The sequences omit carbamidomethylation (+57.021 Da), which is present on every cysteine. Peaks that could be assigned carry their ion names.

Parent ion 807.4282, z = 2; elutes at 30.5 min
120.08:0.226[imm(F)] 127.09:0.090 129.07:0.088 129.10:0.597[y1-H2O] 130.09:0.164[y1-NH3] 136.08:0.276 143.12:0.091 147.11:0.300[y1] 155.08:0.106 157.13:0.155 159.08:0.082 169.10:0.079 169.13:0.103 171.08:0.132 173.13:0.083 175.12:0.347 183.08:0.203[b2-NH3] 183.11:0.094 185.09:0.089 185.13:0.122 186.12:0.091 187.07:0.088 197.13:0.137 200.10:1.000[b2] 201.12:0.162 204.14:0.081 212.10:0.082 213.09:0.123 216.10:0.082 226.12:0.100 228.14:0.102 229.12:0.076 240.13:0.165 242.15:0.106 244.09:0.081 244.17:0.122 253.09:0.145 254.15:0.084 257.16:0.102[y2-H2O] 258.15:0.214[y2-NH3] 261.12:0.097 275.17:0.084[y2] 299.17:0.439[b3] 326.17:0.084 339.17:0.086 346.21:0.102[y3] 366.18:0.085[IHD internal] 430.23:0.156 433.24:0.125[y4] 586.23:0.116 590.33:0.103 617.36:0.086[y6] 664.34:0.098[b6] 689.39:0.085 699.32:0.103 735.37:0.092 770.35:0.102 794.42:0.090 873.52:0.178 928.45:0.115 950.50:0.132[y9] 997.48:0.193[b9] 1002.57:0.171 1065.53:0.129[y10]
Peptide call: AQVIHDAFDLASAQK
Assignment confidence: confident
Modified residues: none; Elemental formula: C71H112N20O23; Monoisotopic mass: 1612.8209 Da; Mass error: +13.0 ppm; Intensity explained: 44%; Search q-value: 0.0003; Protein's organism: Cavia porcellus; Measured neutral mass: 1612.842 Da

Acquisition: The study covers Rattus norvegicus and Cavia porcellus. The proteins underwent trypsin digestion. Precursors were fragmented using HCD; instrument: Q Exactive.